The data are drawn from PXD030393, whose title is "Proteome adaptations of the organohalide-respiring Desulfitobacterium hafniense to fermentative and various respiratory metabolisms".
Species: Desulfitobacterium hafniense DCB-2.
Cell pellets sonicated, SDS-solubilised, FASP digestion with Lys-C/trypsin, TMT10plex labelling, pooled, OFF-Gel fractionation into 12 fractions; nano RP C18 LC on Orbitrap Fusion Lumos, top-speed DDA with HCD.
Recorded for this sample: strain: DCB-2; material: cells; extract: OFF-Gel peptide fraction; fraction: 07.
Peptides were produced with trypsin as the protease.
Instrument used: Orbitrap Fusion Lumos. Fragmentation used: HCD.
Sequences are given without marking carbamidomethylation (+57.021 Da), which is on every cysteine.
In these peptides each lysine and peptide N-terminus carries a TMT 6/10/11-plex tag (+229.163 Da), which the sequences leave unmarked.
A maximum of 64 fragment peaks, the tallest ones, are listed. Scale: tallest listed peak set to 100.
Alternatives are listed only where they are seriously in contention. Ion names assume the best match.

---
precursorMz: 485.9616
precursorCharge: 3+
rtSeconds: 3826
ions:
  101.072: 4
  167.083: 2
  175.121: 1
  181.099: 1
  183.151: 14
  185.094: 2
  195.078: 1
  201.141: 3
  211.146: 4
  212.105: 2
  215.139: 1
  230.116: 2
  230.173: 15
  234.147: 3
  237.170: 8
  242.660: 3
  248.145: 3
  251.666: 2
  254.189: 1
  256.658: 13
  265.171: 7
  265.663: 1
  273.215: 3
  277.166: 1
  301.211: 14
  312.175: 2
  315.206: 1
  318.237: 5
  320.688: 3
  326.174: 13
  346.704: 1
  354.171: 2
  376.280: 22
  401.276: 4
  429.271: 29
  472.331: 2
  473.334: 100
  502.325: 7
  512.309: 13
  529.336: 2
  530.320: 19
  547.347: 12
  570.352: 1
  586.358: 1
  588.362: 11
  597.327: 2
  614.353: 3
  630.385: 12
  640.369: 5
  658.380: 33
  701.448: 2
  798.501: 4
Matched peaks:
- y1, 376.280
- y2, 473.334
- y2^2, 237.170
- y3, 588.362
- y4, 701.448
- y5, 798.501
- b1, 301.211
- b2, 429.271
- b3, 530.320
- b4, 658.380
- y3-18, 570.352
- b3-18, 512.309
- b4-18, 640.369
- a1, 273.215
- a2, 401.276
- a3, 502.325
- a4, 630.385
- PL-28 internal, 183.151
- PL internal, 211.146
- QT-18 internal, 212.105
- QT internal, 230.116
- PLD internal, 326.174
- Q immonium, 101.072
- cleaved tag, 230.173
Proposed peptide: AQTQPLDPK (confident, 99%)
Modified residues: only the fixed ones; Precursor mass error: +9.0 ppm; Intensity explained: 81%; From protein: Glycine--tRNA ligase beta subunit (glyS, B8FUJ0); Protein's organism: Desulfitobacterium hafniense